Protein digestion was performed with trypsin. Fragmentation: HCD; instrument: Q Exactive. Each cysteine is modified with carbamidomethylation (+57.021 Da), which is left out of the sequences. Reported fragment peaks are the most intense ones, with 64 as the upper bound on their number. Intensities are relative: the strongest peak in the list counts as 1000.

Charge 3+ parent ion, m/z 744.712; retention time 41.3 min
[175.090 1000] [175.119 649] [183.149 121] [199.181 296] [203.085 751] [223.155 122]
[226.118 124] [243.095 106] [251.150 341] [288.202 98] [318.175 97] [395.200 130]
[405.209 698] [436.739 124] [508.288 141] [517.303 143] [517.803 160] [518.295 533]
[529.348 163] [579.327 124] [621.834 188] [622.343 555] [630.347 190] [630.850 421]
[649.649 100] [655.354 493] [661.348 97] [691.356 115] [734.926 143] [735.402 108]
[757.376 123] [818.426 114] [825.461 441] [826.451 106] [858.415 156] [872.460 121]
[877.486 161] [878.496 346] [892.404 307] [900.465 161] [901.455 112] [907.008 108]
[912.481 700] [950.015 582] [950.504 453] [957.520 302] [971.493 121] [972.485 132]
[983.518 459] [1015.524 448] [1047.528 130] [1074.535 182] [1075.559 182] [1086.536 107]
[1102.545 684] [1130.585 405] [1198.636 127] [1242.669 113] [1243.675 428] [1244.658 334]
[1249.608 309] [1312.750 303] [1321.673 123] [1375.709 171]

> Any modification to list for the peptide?
No, none to report.

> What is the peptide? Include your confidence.
1) AMMSLDRSPLFASGLHLSGNK - 0.99

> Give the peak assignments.
318.175	y3
405.209	y4
518.295	y5
655.354	y6
825.461	y8
912.481	y9
983.518	y10
1130.585	y11
1243.675	y12
622.343	y12++
950.015	y18++
1015.524	y19++
203.085	b2
892.404	b8
1102.545	b10
1249.608	b11
175.090	a2
223.155	internal LH-CO
251.150	internal LH

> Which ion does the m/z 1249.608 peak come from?
Assignment for m/z 1249.608: b11, i.e. the first 11 residues (AMMSLDRSPLF), charge 1+.

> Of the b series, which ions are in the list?
b2, b8, b10 and b11.

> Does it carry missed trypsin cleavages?
Uncut after R7; total 1.